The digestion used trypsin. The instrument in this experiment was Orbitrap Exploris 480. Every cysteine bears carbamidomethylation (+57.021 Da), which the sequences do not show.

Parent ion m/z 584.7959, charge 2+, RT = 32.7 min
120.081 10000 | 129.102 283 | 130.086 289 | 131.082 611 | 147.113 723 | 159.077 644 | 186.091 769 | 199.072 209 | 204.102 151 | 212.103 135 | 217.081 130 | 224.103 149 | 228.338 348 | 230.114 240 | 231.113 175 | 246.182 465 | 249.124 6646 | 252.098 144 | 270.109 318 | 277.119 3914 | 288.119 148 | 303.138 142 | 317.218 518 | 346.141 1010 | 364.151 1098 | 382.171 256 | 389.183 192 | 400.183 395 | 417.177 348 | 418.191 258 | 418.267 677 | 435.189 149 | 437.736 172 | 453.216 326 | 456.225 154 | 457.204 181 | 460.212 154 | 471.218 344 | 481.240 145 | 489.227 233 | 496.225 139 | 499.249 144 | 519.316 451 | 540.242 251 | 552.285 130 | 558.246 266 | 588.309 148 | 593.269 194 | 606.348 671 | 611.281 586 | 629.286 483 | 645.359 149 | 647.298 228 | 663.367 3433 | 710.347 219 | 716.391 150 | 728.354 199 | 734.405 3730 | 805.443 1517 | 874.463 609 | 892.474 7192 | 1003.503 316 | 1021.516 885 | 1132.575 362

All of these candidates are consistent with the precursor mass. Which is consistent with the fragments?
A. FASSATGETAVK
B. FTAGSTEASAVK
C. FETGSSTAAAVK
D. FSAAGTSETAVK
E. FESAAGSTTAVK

E, namely FESAAGSTTAVK. The matched b and y ions number 5 for A, 5 for B, 8 for C, 5 for D and 14 for E.

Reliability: high, 99%
Ions assigned:
Imm-F	120.081
y10	892.474
a2	249.124
b2	277.119
y8	734.405
y7	663.367
y9	805.443
b3	364.151
b3-H2O	346.141
y11	1021.516
y1	147.113
y4	418.267
y6	606.348
int SA	159.077
int SA-CO	131.082
y10-H2O	874.463
y3	317.218
y2	246.182
y5	519.316
b4-H2O	417.177
int ESA-H2O	270.109
y11-H2O	1003.503
y1-NH3	130.086
y1-H2O	129.102
int SAA	230.114
int ES-H2O	199.072
y10-H2O++	437.736
y8-H2O	716.391
b4	435.189
y7-H2O	645.359
int ESA	288.119
int SAA-H2O	212.103
int ES	217.081